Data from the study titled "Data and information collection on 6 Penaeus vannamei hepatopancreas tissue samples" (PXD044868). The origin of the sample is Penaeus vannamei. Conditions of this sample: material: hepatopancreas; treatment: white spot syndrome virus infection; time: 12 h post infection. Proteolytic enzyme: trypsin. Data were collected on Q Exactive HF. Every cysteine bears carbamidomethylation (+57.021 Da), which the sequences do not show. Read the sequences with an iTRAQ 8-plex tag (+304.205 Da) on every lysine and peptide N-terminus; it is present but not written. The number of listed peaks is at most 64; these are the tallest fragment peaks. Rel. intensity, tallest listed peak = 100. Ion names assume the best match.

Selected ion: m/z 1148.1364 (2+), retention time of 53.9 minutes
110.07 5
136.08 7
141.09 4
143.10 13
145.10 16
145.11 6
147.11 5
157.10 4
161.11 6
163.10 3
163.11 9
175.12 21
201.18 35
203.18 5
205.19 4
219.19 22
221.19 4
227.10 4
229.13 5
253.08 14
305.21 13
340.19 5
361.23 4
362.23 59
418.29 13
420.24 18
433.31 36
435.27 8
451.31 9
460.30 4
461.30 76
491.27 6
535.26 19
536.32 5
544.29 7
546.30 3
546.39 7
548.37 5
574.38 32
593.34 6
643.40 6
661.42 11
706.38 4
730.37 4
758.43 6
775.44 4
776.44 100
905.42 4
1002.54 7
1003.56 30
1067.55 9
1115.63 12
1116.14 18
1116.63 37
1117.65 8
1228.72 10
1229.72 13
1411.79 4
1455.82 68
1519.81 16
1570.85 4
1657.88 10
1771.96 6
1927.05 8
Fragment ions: 175.12 -> y1; 435.27 -> y3; 536.32 -> y4; 1067.55 -> y9; 1519.81 -> y13; 362.23 -> b1; 461.30 -> b2; 574.38 -> b3; 661.42 -> b4; 776.44 -> b5; 1002.54 -> b7; 1115.63 -> b8; 1228.72 -> b9; 706.38 -> y6-CH4SO; 1003.56 -> y9-CH4SO; 1116.63 -> y10-CH4SO; 1229.72 -> y11-CH4SO; 1455.82 -> y13-CH4SO; 1570.85 -> y14-CH4SO; 1657.88 -> y15-CH4SO; 643.40 -> b4-H2O; 758.43 -> b5-H2O; 433.31 -> a2; 546.39 -> a3; 1116.14 -> p-CH4SO^2; 227.10 -> internal PE; 340.19 -> internal PEL
Likeliest peptide: GVISDPELLPVTSM(ox)TFLR
Certainty: firm, 99%
PTMs: oxidation on M14 | Intensity explained: 66% | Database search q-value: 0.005 | Species: Penaeus vannamei | Observed mass: 2294.258 Da